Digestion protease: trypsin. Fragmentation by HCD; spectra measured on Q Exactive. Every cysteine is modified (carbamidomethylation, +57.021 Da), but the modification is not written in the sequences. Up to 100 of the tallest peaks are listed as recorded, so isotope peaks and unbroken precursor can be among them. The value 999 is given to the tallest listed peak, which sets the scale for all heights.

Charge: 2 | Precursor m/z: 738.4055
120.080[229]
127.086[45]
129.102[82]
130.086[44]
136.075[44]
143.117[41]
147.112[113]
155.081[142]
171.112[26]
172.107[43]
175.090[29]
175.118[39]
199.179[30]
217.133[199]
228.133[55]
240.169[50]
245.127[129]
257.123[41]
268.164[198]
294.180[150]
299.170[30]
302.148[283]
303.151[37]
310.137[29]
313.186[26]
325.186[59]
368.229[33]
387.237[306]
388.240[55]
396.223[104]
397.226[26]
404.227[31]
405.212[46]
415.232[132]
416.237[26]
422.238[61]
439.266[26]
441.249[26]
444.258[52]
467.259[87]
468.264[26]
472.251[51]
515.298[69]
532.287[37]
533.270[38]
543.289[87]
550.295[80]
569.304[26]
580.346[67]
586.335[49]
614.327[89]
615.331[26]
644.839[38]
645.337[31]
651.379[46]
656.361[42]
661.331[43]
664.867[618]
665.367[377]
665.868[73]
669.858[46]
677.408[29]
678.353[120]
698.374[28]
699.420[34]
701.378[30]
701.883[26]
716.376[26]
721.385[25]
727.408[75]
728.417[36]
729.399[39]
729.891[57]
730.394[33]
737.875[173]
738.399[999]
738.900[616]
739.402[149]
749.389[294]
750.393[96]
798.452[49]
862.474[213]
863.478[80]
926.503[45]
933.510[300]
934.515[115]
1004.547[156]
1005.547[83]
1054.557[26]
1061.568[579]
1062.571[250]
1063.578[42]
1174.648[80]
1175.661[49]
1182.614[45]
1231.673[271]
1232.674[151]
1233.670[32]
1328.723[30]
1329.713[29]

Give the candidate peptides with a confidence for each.
FPGLGAALAQQQFK
Certainty: 99%

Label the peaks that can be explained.
120.080,F immonium
127.086,int(PG-CO)
129.102,y1-H2O
130.086,y1-NH3
143.117,int(GL-CO)
147.112,y1
155.081,int(PG)
171.112,int(GL)
217.133,a2
228.133,int(GLG)
245.127,b2
257.123,int(QQ)
268.164,int(PGL)
294.180,y2
299.170,int(GLGA)
302.148,b3
303.151,b3 iso1
313.186,int(LAQ)
325.186,int(PGLG)
387.237,a4
388.240,a4 iso1
396.223,int(PGLGA)
397.226,int(PGLGA) iso1
404.227,y3-H2O
405.212,y3-NH3
415.232,b4
416.237,b4 iso1
422.238,y3
444.258,a5
467.259,y8^2+
472.251,b5
515.298,a6
532.287,y4-H2O
533.270,y4-NH3
543.289,b6
550.295,y4
586.335,a7
614.327,b7
615.331,b7 iso1
661.331,y5-NH3
664.867,y13^2+
665.367,y13^2+ iso1
665.868,y13^2+ iso2
678.353,y5
727.408,b8
728.417,b8 iso1
729.399,parent-H2O^2+
729.891,parent-NH3^2+
730.394,parent-NH3^2+ iso1
738.399,parent^2+
738.900,parent^2+ iso1
739.402,parent^2+ iso2
749.389,y6
750.393,y6 iso1
798.452,b9
862.474,y7
863.478,y7 iso1
926.503,b10
933.510,y8
934.515,y8 iso1
1004.547,y9
1005.547,y9 iso1
1054.557,b11
1061.568,y10
1062.571,y10 iso1
1063.578,y10 iso2
1174.648,y11
1175.661,y11 iso1
1182.614,b12
1231.673,y12
1232.674,y12 iso1
1233.670,y12 iso2
1328.723,y13

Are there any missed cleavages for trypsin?
Zero.

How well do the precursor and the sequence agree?
Calc. m/z 738.4039, error +2.2 ppm.

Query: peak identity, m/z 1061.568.
What appears at m/z 1061.568 is y10, namely the last 10 residues (GAALAQQQFK), charge 1+.

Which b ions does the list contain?
b2, b3, b4, b5, b6, b7, b8, b9, b10, b11 and b12.